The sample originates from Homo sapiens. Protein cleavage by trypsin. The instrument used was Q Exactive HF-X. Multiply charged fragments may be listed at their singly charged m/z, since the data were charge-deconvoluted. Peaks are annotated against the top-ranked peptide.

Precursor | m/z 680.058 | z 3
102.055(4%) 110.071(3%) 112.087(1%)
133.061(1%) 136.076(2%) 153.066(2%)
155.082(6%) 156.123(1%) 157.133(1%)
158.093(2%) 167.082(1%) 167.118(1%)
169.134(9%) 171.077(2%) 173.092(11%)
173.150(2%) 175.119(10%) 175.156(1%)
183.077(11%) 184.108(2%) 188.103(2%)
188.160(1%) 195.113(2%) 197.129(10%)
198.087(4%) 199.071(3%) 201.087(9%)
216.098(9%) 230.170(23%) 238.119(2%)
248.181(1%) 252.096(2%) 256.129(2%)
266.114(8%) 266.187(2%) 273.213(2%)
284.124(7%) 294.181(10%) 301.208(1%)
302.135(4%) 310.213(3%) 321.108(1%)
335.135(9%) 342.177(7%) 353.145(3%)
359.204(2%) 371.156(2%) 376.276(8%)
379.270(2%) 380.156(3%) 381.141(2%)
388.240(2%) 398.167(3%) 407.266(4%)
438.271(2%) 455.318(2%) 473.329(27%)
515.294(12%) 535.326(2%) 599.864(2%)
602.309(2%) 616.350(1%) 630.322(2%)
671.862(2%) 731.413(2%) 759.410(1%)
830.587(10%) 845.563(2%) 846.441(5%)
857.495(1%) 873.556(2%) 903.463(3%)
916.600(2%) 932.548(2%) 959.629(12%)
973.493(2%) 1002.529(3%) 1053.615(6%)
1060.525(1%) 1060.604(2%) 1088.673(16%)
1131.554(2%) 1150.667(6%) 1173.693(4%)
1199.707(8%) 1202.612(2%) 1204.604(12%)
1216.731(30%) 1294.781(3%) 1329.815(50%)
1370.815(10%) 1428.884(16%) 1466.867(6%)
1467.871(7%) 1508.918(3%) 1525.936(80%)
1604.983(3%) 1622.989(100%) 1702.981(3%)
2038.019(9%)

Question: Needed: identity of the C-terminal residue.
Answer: Lysine, i.e. K.

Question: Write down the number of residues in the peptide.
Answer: It has 14 residues.

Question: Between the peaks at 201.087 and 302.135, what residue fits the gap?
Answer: A gap of 101.048 fits threonine (T), residue mass 101.048.

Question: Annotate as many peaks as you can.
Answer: y10 (1622.99); y9 (1525.94); y7 (1329.82); y6 (1216.73); y2 (473.33); cleaved tag (230.17); y5 (1088.67); y8 (1428.88); y4 (959.63); b2-H2O (183.08); a2 (173.09); int PV (197.13); y3 (830.59); int PPV (294.18); int TN (216.10); b2 (201.09); int PV-CO (169.13); y1 (376.28); y6-NH3 (1199.71); b3-H2O (284.12); int PPVI (407.27); int TN-H2O (198.09); a1 (102.06); b3 (302.14); y10-H2O (1604.98); b4-H2O (398.17); int PVI (310.21); y9-NH3 (1508.92); int PP (195.11); int PPVIQ (535.33); int TN-CO (188.10); y6-H2O²⁺ (599.86); y2-H2O (455.32); int PVIQ (438.27); int EEK[TMT6plex] (616.35); int PP-CO (167.12)

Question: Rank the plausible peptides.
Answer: {"EATNPPVIQEEK[TMT6plex]PK[TMT6plex]": "very high, 99%"}

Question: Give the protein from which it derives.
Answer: Protein disulfide-isomerase A3 (PDIA3, P30101), residues 483 to 496.

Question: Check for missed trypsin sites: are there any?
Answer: No.